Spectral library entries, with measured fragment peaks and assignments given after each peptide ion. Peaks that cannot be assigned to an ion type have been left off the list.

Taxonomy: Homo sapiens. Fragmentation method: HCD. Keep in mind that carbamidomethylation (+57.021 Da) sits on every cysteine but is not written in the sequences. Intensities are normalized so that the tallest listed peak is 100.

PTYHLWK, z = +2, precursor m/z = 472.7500
110.0717 35 immonium H
129.1024 34 y1-H2O
130.0865 42 y1-NH3
136.0756 24 immonium Y
147.1129 53 y1
159.0915 44 immonium W
171.1127 55 a2
181.0971 19 b2-H2O
199.1076 34 b2
223.1552 12 internal HL-CO
251.1501 31 internal HL
273.1341 7 internal YH-CO
300.1707 11 internal LW
301.1297 49 internal YH
316.1660 15 y2-NH3
333.1924 55 y2
344.1621 11 b3-H2O
362.1698 5 b3
373.7058 4 y5²⁺
384.1651 12 internal TYH-H2O
402.1774 71 internal TYH
414.2131 58 internal YHL
424.2269 5 y6²⁺
437.2308 5 internal HLW
446.2773 44 y3
499.2310 41 b4
515.2619 40 internal TYHL
583.3361 33 y4
584.3224 34 a5
594.3050 6 b5-H2O
600.2961 14 internal YHLW
612.3146 43 b5
746.4004 60 y5
847.4462 100 y6
Chance of being right: 0.90

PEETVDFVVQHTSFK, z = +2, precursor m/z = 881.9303
110.0713 20 immonium H
120.0807 25 immonium F
129.1022 16 y1-H2O
130.0860 5 y1-NH3
147.1125 13 y1
199.1074 53 a2
227.1020 90 b2
239.1123 7 internal HT
259.0918 7 internal EE
294.1799 12 y2
342.1284 11 internal EET-H2O
356.1439 99 b3
360.1395 4 internal EET
362.1694 9 internal VDF
381.2127 25 y3
429.1985 4 a4
439.1815 45 b4-H2O
457.1921 44 b4
482.2593 35 y4
528.2642 20 a5
538.2505 29 b5-H2O
556.2655 14 b5
601.3074 10 y5-H2O
619.3185 51 y5
653.2803 18 b6-H2O
671.2858 48 b6
726.3465 10 b13-H2O²⁺
729.3619 12 y6-H2O
730.3547 18 y6-NH3
747.3756 34 y6
768.8842 10 y13²⁺
800.3435 15 b7-H2O
818.3591 10 b7
828.4276 4 y7-H2O
846.4443 73 y7
872.9308 19 precursor-H2O²⁺
917.4189 9 b8
927.4954 7 y8-H2O
945.5098 49 y8
1016.4876 4 b9
1092.5828 55 y9
1189.5966 10 y10-H2O
1207.6088 100 y10
1306.6757 37 y11
1382.6530 4 b12
1407.7213 21 y12
Chance of being right: 0.99